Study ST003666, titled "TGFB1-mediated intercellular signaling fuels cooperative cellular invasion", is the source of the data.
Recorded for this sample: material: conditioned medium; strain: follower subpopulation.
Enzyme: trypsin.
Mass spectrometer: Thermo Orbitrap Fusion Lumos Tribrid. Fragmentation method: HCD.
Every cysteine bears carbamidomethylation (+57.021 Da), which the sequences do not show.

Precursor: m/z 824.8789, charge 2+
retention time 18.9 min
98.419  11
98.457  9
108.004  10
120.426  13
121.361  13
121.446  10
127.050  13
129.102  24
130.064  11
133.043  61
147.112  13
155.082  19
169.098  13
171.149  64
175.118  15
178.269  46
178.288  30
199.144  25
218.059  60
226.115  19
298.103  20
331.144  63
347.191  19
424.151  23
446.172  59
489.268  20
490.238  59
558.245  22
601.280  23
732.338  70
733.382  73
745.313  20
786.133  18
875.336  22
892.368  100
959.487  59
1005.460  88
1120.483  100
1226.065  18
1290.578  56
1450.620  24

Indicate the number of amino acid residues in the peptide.
A total of 15 residues.

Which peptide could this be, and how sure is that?
VVCGLDLCNQGNSGR
Confidence: firm, 99%

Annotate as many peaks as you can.
133.043 is immonium C(cam), 171.149 is a2, 175.118 is y1, 199.144 is b2, 218.059 is int. CG, 331.144 is int. CGL, 446.172 is int. CGLD, 490.238 is y5, 732.338 is y7, 875.336 is y8-NH3, 892.368 is y8, 1005.460 is y9, 1120.483 is y10, 1290.578 is y12, 1450.620 is y13

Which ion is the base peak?
The ion y8 accounts for m/z 892.368: the last 8 residues (CNQGNSGR), charge 1+.

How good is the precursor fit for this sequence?
With a calculated m/z of 824.8801, the error comes to -1.5 ppm.